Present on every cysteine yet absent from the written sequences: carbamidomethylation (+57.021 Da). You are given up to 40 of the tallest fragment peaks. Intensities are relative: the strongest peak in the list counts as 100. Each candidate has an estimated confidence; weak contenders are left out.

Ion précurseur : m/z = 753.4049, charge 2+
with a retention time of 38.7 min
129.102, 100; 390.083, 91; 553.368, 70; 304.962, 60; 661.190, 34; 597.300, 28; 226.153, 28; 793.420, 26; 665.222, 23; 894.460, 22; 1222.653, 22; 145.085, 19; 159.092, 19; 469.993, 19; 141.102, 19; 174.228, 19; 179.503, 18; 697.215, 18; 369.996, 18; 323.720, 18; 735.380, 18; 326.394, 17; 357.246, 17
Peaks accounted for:
- y_1-H2O, 129.102
- y_5, 597.300
- b_2, 226.153
- y_7, 793.420
- y_8, 894.460
- b_11, 1222.653
- immonium W, 159.092
Putative peptide: KPSWLTPVPESHK (confidence 0.90)
Modifications: none
Chemical formula: C70H108N18O19
Error: -5.7 ppm
Intensity explained: 34%
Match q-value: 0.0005
Protein: Proteasome activator complex subunit 4 (Psme4, Q5SSW2)
Position in protein: 375-387
Protein's organism: Mus musculus
Precursor neutral mass: 1504.795 Da
Residues whose order the peaks leave open: K1-P2, S3-L5, P7-V8, P9-S11, H12-K13

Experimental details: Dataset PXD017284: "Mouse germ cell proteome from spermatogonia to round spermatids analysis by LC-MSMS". The sample was sourced from Mus musculus. Sample conditions: material: male germ cells; fraction: fraction 4. Protease: trypsin. Acquisition details: instrument Q Exactive HF, fragmentation HCD.